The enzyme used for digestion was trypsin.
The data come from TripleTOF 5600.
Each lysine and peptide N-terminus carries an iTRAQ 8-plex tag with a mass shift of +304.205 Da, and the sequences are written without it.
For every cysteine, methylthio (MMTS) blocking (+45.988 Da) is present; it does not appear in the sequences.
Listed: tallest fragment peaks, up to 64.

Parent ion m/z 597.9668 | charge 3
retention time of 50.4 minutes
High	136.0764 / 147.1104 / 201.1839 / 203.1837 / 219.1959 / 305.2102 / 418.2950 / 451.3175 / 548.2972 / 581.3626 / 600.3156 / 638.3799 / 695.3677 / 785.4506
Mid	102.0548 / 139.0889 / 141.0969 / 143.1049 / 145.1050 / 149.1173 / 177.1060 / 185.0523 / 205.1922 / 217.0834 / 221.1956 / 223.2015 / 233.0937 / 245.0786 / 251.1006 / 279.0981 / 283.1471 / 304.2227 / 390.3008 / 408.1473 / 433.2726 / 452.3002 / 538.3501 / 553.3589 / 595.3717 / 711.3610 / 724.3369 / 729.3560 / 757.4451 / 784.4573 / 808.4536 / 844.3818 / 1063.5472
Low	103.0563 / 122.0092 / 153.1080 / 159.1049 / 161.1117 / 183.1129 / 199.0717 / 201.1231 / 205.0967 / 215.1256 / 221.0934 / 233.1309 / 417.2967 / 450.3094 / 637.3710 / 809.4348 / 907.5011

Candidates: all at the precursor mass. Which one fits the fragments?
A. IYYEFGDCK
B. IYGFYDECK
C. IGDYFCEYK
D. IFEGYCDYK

Option B.

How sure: 0.99
Assignments:
102.0548 → Imm-E
136.0764 → Imm-Y
205.0967 → internal GF
217.0834 → internal DE-CO
221.0934 → internal YG
245.0786 → internal DE
251.1006 → internal YD-CO
279.0981 → internal YD
305.2102 → whole tag
390.3008 → a1+
418.2950 → b1+
451.3175 → y1+
553.3589 → a2+
581.3626 → b2+
600.3156 → y2+
638.3799 → b3+
729.3560 → y3+
785.4506 → b4+
844.3818 → y4+
1063.5472 → b6+